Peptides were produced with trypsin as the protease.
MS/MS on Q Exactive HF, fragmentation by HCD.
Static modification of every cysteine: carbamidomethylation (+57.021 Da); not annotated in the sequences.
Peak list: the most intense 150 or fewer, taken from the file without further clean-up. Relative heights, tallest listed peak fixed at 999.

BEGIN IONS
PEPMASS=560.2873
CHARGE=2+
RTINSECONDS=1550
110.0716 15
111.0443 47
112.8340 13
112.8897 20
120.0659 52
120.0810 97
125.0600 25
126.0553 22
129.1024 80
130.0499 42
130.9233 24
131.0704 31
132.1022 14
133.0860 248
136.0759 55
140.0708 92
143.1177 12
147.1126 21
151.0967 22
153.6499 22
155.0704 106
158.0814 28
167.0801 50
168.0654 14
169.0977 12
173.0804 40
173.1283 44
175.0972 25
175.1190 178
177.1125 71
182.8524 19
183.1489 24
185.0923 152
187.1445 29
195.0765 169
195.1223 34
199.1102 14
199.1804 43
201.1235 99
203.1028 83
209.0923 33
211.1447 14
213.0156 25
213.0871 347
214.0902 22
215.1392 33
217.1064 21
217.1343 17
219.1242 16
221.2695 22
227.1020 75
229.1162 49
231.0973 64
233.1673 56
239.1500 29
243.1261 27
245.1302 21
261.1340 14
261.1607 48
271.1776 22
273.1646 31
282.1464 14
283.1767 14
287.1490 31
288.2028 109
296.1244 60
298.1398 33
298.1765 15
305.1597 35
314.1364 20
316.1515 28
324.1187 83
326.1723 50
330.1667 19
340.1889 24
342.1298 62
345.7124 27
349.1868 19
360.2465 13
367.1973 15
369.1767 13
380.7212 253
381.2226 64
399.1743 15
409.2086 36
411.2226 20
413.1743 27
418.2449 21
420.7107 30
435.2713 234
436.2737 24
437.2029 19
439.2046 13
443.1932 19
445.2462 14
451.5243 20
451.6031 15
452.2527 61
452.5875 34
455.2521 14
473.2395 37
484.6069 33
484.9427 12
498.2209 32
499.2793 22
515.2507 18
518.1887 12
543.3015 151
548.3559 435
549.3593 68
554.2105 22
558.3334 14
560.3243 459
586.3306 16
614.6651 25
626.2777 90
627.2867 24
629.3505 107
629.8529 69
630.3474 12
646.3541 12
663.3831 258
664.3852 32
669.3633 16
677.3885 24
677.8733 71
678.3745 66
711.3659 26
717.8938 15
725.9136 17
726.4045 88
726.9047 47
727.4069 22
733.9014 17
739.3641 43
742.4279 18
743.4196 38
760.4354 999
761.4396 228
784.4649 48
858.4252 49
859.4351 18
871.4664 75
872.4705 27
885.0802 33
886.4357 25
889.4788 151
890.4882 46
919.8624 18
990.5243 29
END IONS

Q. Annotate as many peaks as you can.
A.
120.08  immonium F
175.12  y1
201.12  int. DL-CO
203.10  a2
209.09  int. EP-H2O
213.09  b2-H2O
214.09  b2-H2O iso1
227.10  int. EP
229.12  int. DL
231.10  b2
261.16  int. LF
271.18  y2-NH3
288.20  y2
326.17  int. PDL
342.13  b3-H2O
380.72  y6++
381.22  y6++ iso1
418.24  y3-NH3
435.27  y3
436.27  y3 iso1
445.25  y7++
473.24  int. PDLF
548.36  y4
549.36  y4 iso1
554.21  b5-H2O
646.35  y5-NH3
663.38  y5
664.39  y5 iso1
742.43  y6-H2O
760.44  y6
761.44  y6 iso1
871.47  y7-H2O
872.47  y7-H2O iso1
889.48  y7
890.49  y7 iso1
990.52  y8

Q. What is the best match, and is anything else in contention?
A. ETEPDLFIR - 99%

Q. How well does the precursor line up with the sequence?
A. The m/z should be 560.2877 in theory, so the error is -0.7 ppm.

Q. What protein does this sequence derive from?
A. ATP-dependent molecular chaperone HSC82 (HSC82, P15108), residues 57 to 65 (not unique: other genes encoding it, 1).

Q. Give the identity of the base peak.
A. Assignment for m/z 760.4354: y6, i.e. the last 6 residues (PDLFIR), charge 1+.

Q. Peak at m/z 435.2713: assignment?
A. The identity of the m/z 435.2713 peak is y3: the last 3 residues (FIR), charge 1+.